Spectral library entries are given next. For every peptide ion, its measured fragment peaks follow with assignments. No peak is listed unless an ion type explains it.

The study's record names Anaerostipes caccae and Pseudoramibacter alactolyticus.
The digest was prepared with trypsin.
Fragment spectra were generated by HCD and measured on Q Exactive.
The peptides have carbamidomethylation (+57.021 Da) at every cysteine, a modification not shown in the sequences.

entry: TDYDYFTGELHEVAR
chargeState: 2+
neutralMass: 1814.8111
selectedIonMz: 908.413
ions:
- mz: 136.076
  intensity: 660
  ann: "Imm-Y"
- mz: 143.117
  intensity: 149
  ann: "internal VA-CO"
- mz: 159.076
  intensity: 119
  ann: "internal TG"
- mz: 171.112
  intensity: 190
  ann: "internal VA"
- mz: 175.118
  intensity: 292
  ann: "y1"
- mz: 217.082
  intensity: 336
  ann: "b2"
- mz: 251.101
  intensity: 166
  ann: "internal DY-CO"
- mz: 279.098
  intensity: 219
  ann: "internal DY"
- mz: 474.270
  intensity: 267
  ann: "y4"
- mz: 495.175
  intensity: 414
  ann: "b4"
- mz: 910.473
  intensity: 723
  ann: "y8"
- mz: 1011.517
  intensity: 999
  ann: "y9"
- mz: 1158.568
  intensity: 708
  ann: "y10"
- mz: 1321.660
  intensity: 562
  ann: "y11"
- mz: 1436.673
  intensity: 331
  ann: "y12"
Reliability: firm

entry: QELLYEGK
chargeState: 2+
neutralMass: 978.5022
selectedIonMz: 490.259
ions:
- mz: 84.045
  intensity: 116
  ann: "Imm-E-H2O"
- mz: 84.081
  intensity: 236
  ann: "Imm-K-NH3"
- mz: 86.097
  intensity: 999
  ann: "Imm-L/I"
- mz: 101.071
  intensity: 101
  ann: "a1"
- mz: 101.108
  intensity: 40
  ann: "Imm-K"
- mz: 102.055
  intensity: 97
  ann: "Imm-E"
- mz: 129.102
  intensity: 265
  ann: "y1-H2O"
- mz: 130.086
  intensity: 103
  ann: "y1-NH3"
- mz: 136.076
  intensity: 185
  ann: "Imm-Y"
- mz: 147.113
  intensity: 121
  ann: "y1"
- mz: 186.124
  intensity: 54
  ann: "y2-H2O"
- mz: 187.108
  intensity: 70
  ann: "y2-NH3"
- mz: 204.134
  intensity: 322
  ann: "y2"
- mz: 230.113
  intensity: 64
  ann: "a2"
- mz: 240.098
  intensity: 57
  ann: "b2-H2O"
- mz: 241.083
  intensity: 55
  ann: "b2-NH3"
- mz: 258.108
  intensity: 49
  ann: "b2"
- mz: 293.112
  intensity: 30
  ann: "internal YE"
- mz: 315.166
  intensity: 110
  ann: "y3-H2O"
- mz: 333.177
  intensity: 120
  ann: "y3"
- mz: 353.182
  intensity: 66
  ann: "b3-H2O"
- mz: 354.165
  intensity: 75
  ann: "b3-NH3"
- mz: 371.192
  intensity: 30
  ann: "b3"
- mz: 466.263
  intensity: 73
  ann: "b4-H2O"
- mz: 481.254
  intensity: 249
  ann: "precursor-H2O++"
- mz: 496.241
  intensity: 253
  ann: "y4"
- mz: 609.320
  intensity: 120
  ann: "y5"
- mz: 629.325
  intensity: 43
  ann: "b5-H2O"
- mz: 722.406
  intensity: 101
  ann: "y6"
- mz: 758.368
  intensity: 29
  ann: "b6-H2O"
Reliability: firm